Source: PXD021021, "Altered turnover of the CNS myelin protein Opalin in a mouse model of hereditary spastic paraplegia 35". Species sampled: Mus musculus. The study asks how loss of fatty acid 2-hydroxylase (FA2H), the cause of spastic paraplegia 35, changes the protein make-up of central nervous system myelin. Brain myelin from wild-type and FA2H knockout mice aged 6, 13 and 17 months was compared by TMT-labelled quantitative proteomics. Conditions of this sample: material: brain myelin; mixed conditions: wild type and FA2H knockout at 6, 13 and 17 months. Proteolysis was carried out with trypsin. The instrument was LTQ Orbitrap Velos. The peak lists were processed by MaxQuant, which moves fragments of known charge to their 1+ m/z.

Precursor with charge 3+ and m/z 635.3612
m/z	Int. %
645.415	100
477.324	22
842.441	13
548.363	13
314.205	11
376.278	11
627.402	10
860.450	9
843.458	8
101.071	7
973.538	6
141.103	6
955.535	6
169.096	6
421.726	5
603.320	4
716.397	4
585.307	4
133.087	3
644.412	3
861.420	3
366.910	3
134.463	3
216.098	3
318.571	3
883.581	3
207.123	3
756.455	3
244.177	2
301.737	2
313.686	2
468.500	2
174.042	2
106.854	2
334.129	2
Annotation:
645.42 y(4)
477.32 y(2)
842.44 b(9)-H2O
548.36 y(3)
314.21 y(4)-H2O 2+
376.28 y(1)
627.40 y(4)-H2O
860.45 b(9)
101.07 Q immonium
973.54 b(10)
141.10 internal PA-CO
955.54 b(10)-H2O
169.10 internal PA
603.32 b(6)
716.40 b(7)
585.31 b(6)-H2O
216.10 internal SQ
756.46 y(5)-NH3
Candidates:
1. TPIGSFLGSLASQPATK(tmt), almost certain
PTMs: a TMT 6/10/11-plex tag on K17 | Formula: C83[13C]4H143N20[15N]O26 | Theoretical neutral mass: 1903.0618 Da | Taxon: Mus musculus | Observed mass: 1903.062 Da | Stretches of unproven order: T1-F6, G8-S9, A11-Q13